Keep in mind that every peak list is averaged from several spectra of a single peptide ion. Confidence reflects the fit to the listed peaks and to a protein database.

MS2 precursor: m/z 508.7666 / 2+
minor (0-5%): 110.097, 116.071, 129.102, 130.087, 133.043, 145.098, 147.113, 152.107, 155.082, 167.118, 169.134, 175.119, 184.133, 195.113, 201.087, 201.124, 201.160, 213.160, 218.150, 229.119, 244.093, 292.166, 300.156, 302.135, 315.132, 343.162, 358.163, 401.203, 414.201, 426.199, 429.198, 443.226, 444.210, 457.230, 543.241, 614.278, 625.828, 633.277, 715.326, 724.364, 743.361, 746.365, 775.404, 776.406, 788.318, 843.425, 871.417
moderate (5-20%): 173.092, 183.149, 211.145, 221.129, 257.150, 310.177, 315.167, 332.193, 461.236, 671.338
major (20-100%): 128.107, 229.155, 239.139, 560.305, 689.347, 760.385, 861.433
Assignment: (+42.01)-LTAEVENAK - confident
Modifications: acetylation on the N-terminus; Molecular formula: C43H73N11O17
Assignments: y1 = 147.113, y2 = 218.150, y3 = 332.193, y4 = 461.236, y5 = 560.305, y6 = 689.347, y7 = 760.385, y8 = 861.433, b2 = 257.150, b4 = 457.230, y1-H2O = 129.102, y1-NH3 = 130.087, y2-NH3 = 201.124, y3-NH3 = 315.167, y4-H2O = 443.226, y4-NH3 = 444.210, y6-H2O = 671.338, y7-NH3 = 743.361, y8-H2O = 843.425, b2-H2O = 239.139, b3-H2O = 310.177, a1 = 128.107, a2 = 229.155, internal TA-CO = 145.098, internal TA-H2O = 155.082, internal TA = 173.092, internal AE = 201.087, internal EV = 229.119, internal EN = 244.093, internal AEV = 300.156, internal TAE = 302.135, internal ENA = 315.132, internal VEN = 343.162, internal EVE = 358.163, internal TAEV = 401.203, internal VENA = 414.201, internal AEVE = 429.198

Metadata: Source species: Homo sapiens. Fragmentation: HCD.